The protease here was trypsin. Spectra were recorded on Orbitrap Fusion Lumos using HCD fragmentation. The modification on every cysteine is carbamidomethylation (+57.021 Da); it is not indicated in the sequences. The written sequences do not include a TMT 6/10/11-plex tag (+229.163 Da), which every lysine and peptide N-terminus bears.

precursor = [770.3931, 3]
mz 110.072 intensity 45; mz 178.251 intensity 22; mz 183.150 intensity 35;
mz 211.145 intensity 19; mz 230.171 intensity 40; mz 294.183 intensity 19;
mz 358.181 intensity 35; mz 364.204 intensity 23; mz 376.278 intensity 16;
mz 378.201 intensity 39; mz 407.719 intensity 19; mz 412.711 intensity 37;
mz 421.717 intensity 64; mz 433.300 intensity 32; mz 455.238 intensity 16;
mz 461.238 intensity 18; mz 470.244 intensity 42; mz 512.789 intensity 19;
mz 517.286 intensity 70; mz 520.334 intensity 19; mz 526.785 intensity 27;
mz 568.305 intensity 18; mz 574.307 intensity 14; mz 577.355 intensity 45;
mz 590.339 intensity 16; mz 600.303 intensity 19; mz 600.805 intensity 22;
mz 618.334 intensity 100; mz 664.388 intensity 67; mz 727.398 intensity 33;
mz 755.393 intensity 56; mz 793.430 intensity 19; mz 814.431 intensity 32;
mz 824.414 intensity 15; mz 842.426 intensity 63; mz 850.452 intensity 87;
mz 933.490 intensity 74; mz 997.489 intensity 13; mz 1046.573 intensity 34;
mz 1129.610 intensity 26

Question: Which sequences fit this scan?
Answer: SAETHSPIM[Oxidation]IM[Oxidation]GESGSGK [99%]

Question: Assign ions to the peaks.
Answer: 110.072 = imm(H); 183.150 = int PI-CO; 211.145 = int PI; 230.171 = whole tag; 358.181 = int PIM[Oxidation]; 376.278 = y1; 378.201 = b5²⁺; 412.711 = b6-H2O²⁺; 421.717 = b6²⁺; 433.300 = y2; 461.238 = b7-H2O²⁺; 470.244 = b7²⁺; 517.286 = b3; 520.334 = y3; 526.785 = b8²⁺; 577.355 = y4; 590.339 = a4; 600.303 = b9²⁺; 600.805 = b9²⁺ M+1; 618.334 = b4; 664.388 = y5; 727.398 = a5; 755.393 = b5; 793.430 = y6; 814.431 = a6; 824.414 = b6-H2O; 842.426 = b6; 850.452 = y7; 933.490 = y8-CH4SO; 997.489 = y8; 1046.573 = y9-CH4SO